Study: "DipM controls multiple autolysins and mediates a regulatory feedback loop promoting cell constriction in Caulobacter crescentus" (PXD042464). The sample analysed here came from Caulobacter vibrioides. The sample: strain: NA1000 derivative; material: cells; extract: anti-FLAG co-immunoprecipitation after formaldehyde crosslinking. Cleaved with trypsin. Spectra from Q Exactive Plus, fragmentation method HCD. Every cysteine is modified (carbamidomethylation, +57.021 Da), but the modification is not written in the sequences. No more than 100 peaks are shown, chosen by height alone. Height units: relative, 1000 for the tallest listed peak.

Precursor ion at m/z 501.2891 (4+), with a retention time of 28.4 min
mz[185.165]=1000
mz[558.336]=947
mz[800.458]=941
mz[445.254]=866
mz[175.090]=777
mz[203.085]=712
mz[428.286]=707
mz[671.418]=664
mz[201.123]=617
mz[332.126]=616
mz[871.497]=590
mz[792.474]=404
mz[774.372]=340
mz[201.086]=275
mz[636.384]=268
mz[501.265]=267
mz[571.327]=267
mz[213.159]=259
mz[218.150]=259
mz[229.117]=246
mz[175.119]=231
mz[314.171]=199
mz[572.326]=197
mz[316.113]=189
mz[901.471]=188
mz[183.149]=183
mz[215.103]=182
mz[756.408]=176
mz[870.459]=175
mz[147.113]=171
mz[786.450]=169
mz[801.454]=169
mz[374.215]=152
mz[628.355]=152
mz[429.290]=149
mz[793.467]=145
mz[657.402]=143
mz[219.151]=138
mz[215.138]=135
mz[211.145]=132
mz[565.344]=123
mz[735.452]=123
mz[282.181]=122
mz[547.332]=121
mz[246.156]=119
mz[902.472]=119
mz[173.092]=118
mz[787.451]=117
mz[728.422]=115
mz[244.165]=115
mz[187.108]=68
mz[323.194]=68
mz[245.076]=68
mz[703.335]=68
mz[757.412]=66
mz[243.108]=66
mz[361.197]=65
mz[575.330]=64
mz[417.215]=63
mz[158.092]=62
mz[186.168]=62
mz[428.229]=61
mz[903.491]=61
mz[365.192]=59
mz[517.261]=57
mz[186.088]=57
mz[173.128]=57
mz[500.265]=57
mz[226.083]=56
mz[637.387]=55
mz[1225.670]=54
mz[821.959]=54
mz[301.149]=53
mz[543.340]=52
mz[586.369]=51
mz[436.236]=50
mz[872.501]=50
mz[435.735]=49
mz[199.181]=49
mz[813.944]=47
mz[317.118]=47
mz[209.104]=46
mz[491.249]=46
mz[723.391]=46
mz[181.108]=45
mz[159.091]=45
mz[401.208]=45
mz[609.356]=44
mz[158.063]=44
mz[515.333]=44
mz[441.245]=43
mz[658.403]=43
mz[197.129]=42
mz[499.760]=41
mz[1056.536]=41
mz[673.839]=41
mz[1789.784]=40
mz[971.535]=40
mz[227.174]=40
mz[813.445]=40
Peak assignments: 147.113 y1, 218.150 y2, 428.286 y4, 565.344 y5, 636.384 y6, 735.452 y7, 792.474 y8, 821.959 y16 2+, 213.159 b2, 201.123 y2-NH3, 813.445 y16-NH3 2+, 185.165 a2, 282.181 int(PLA), 361.197 int(FGR), 365.192 int(GVAH), 186.168 a2 isotope, 429.290 y4 isotope, 637.387 y6 isotope, 813.944 y16-NH3 2+ isotope
Rank 1: IVFGRPIGQNQGVAHPLAK [0.99]
Mass error: +0.0 ppm
Matched intensity: 25%
Backbone bonds with an ion: 9 of 18
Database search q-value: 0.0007
Protein match: Acyl-CoA dehydrogenase (CCNA_02413, A0A0H3CC12)
Location: 272-290
Species: Caulobacter vibrioides
Likely interfering peptide: MAELLAQAR (2+), giving 175.119 y1, 203.085 b2, 246.156 y2, 332.126 b3, 374.215 y3, 445.254 y4, 558.336 y5, 671.418 y6, 800.458 y7, 871.497 y8